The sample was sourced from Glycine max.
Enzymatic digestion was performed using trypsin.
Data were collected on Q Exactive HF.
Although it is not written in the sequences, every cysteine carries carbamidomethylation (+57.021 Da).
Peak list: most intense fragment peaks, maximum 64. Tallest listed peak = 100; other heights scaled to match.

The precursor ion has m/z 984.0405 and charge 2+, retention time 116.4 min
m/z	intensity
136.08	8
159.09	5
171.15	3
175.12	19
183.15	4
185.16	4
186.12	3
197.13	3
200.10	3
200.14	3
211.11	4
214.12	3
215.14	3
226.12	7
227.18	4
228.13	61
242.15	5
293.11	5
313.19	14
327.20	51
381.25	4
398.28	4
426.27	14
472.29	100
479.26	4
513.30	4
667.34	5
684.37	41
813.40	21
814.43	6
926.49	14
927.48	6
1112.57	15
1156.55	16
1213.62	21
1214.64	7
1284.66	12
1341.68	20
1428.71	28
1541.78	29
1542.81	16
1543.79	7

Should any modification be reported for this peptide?
No, none to report.

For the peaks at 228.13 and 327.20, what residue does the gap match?
Gap 99.07: valine (V), residue mass 99.07.

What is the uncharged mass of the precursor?
A neutral mass of 1966.066 Da follows from (m/z − 1.00728) × 2.

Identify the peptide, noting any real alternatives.
LNVVLSGATWLEPDPISR
Estimated probability: 0.90
Other contenders: none

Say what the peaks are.
mz,ion
175.12,y1
472.29,y4
684.37,y6
926.49,y8
1112.57,y9
1213.62,y10
1284.66,y11
1341.68,y12
1428.71,y13
1541.78,y14
927.48,y17^2
228.13,b2
327.20,b3
426.27,b4
667.34,y6-NH3
211.11,b2-NH3
200.14,a2
398.28,a4
186.12,int(NV-CO)
214.12,int(NV)
313.19,int(NVV)
159.09,immonium W

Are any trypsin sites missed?
No.

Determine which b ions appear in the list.
b2, b3 and b4.